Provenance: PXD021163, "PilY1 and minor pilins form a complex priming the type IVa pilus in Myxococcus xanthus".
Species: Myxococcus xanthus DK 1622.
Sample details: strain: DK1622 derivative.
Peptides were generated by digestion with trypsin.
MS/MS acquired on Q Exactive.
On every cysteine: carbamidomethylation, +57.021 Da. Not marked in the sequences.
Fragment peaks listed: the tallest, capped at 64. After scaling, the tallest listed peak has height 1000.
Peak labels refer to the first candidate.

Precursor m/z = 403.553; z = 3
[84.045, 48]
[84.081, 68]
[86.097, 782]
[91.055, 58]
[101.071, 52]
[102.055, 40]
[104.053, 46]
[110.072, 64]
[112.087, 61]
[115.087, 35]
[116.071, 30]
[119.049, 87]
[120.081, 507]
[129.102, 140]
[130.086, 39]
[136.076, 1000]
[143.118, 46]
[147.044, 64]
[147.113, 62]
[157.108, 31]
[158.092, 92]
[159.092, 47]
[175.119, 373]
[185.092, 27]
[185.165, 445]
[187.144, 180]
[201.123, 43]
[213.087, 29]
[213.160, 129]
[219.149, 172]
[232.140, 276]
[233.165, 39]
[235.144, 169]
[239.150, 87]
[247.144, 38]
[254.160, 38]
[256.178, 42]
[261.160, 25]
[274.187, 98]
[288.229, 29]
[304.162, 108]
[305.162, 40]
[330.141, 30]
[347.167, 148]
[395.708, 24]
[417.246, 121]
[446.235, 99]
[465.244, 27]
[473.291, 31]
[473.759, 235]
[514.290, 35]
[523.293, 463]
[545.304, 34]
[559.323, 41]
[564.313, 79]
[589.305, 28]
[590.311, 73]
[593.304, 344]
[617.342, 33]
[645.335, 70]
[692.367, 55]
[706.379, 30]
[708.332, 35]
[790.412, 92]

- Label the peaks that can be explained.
  84.045 immonium E-H2O | 86.097 immonium L/I | 102.055 immonium E | 112.087 immonium R-NH3 | 120.081 immonium F | 136.076 immonium Y | 157.108 y1-H2O | 158.092 y1-NH3 | 175.119 y1 | 233.165 FL-CO internal | 235.144 a2 | 254.160 RP internal | 256.178 VR internal | 261.160 FL internal | 304.162 y2 | 395.708 y6 2+ | 417.246 y3 | 465.244 y7-NH3 2+ | 473.759 y7 2+ | 514.290 y8-H2O 2+ | 523.293 y8 2+ | 564.313 y4 | 617.342 a5 | 645.335 b5 | 790.412 y6

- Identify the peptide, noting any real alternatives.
  1. YVRPEFLER (0.99)

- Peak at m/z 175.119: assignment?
  The ion observed at m/z 175.119 is y1. It represents the last residue (R), charge 1+.

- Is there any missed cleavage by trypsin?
  There are none.